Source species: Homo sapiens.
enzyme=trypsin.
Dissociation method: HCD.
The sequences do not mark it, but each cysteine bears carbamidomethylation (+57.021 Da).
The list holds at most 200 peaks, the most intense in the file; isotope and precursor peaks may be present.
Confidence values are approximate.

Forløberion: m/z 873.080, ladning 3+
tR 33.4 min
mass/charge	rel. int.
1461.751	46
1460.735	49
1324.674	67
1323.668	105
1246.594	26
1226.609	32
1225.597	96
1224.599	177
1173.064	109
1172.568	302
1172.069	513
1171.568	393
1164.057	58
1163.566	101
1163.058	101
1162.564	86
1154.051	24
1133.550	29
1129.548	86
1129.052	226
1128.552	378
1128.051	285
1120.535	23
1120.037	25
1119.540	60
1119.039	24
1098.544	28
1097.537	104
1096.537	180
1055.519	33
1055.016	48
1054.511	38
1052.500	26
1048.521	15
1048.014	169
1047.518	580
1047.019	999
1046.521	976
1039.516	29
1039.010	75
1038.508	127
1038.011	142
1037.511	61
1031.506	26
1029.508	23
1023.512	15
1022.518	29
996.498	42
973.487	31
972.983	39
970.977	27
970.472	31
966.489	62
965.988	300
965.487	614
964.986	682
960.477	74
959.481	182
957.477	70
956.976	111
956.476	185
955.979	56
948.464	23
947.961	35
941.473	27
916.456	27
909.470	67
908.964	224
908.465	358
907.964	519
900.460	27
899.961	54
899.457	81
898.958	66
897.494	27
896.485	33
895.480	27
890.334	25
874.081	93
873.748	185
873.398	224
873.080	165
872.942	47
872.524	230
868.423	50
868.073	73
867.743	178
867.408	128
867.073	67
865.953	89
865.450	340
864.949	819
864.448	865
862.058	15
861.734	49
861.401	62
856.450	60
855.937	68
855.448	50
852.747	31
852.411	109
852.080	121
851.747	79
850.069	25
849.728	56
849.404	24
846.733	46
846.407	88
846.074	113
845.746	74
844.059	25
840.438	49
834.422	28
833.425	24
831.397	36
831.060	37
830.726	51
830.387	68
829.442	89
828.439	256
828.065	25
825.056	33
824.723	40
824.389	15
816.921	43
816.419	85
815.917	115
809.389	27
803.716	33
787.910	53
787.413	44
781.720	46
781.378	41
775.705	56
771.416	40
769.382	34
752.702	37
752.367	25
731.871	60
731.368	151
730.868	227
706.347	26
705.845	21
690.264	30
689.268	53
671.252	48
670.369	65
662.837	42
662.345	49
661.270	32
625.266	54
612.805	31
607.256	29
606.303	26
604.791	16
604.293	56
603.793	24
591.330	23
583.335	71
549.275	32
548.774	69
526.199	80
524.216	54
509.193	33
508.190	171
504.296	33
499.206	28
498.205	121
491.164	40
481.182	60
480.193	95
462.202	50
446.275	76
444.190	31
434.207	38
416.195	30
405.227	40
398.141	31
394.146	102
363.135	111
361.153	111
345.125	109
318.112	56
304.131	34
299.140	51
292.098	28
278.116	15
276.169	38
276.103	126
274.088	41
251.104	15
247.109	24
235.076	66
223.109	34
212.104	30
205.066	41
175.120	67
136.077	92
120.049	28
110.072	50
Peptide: AGM[Oxidation]SYYNSPGLHVQHMGTSHGITR [near certain]
Elemental formula: C111H169N35O35S2 | Monoisotopic mass: 2616.1962 Da | Cleavages seen: 22 of 23 | Protein's organism: Homo sapiens | Residues whose order the peaks leave open: G21-I22
Labelled peaks:
immonium H 110.072
immonium Y 136.077
y1 175.120
GM[Oxidation] internal 205.066
b3-CH4SO 212.104
SY-CO internal 223.109
M[Oxidation]S internal 235.076
SY internal 251.104
GM[Oxidation]S-H2O internal 274.088
b3 276.103
y2 276.169
YN internal 278.116
GM[Oxidation]S internal 292.098
b4-H2O 345.125
b4 363.135
M[Oxidation]SY internal 398.141
PGLH internal 405.227
y4 446.275
b5-CH4SO 462.202
a5 498.205
a5 iso1 499.206
PGLHV internal 504.296
b5-H2O 508.190
b5-H2O iso1 509.193
b5 526.199
y10^2+ 548.774
y10^2+ iso1 549.275
y5 583.335
y11-H2O^2+ 603.793
y11-NH3^2+ 604.293
y11-NH3^2+ iso1 604.791
y11^2+ 612.805
b6-CH4SO 625.266
a6 661.270
y6 670.369
b6-H2O 671.252
b6 689.268
y13^2+ 730.868
y13^2+ iso1 731.368
y13^2+ iso2 731.871
y7 771.416
y21^3+ 781.378
y21^3+ iso1 781.720
y14^2+ 787.413
y14^2+ iso1 787.910
y15^2+ 815.917
y15^2+ iso1 816.419
y15^2+ iso2 816.921
y8 828.439
y8 iso1 829.442
y22^3+ 830.387
y22^3+ iso1 830.726
y22^3+ iso2 831.060
y22^3+ iso3 831.397
y23^3+ 849.404
precursor-CH4SO^3+ 851.747
precursor-CH4SO^3+ iso1 852.080
precursor-CH4SO^3+ iso2 852.411
precursor-CH4SO^3+ iso3 852.747
y16-H2O^2+ 855.448
y16-NH3^2+ 855.937
y16^2+ 864.448
y16^2+ iso1 864.949
y16^2+ iso2 865.450
y16^2+ iso3 865.953
precursor-H2O^3+ 867.073
precursor-NH3^3+ 867.408
precursor-NH3^3+ iso1 867.743
precursor-NH3^3+ iso2 868.073
precursor^3+ 873.080
b8 890.334
y17-H2O^2+ 898.958
y17-NH3^2+ 899.457
y17-NH3^2+ iso1 899.961
y17-NH3^2+ iso2 900.460
y17^2+ 907.964
y17^2+ iso1 908.465
y17^2+ iso2 908.964
y17^2+ iso3 909.470
y9-H2O 941.473
y18-H2O^2+ 955.979
y18-NH3^2+ 956.476
y18-NH3^2+ iso1 956.976
y18-NH3^2+ iso2 957.477
y9 959.481
y9 iso1 960.477
y18^2+ 964.986
y18^2+ iso1 965.487
y18^2+ iso2 965.988
y18^2+ iso3 966.489
y19-H2O^2+ 1037.511
y19-NH3^2+ 1038.011
y19-NH3^2+ iso1 1038.508
y19-NH3^2+ iso2 1039.010
y19-NH3^2+ iso3 1039.516
y19^2+ 1046.521
y19^2+ iso1 1047.019
y19^2+ iso2 1047.518
y19^2+ iso3 1048.014
y10 1096.537
y10 iso1 1097.537
y10 iso2 1098.544
y20-H2O^2+ 1119.039
y20-NH3^2+ 1119.540
y20-NH3^2+ iso1 1120.037
y20-NH3^2+ iso2 1120.535
y20^2+ 1128.051
y20^2+ iso1 1128.552
y20^2+ iso2 1129.052
y20^2+ iso3 1129.548
y21-H2O^2+ 1162.564
y21-H2O^2+ iso1 1163.058
y21-H2O^2+ iso2 1163.566
y21-H2O^2+ iso3 1164.057
y21^2+ 1171.568
y21^2+ iso1 1172.069
y21^2+ iso2 1172.568
y21^2+ iso3 1173.064
y11 1224.599
y11 iso1 1225.597
y11 iso2 1226.609
y12 1323.668
y12 iso1 1324.674
y13 1460.735
y13 iso1 1461.751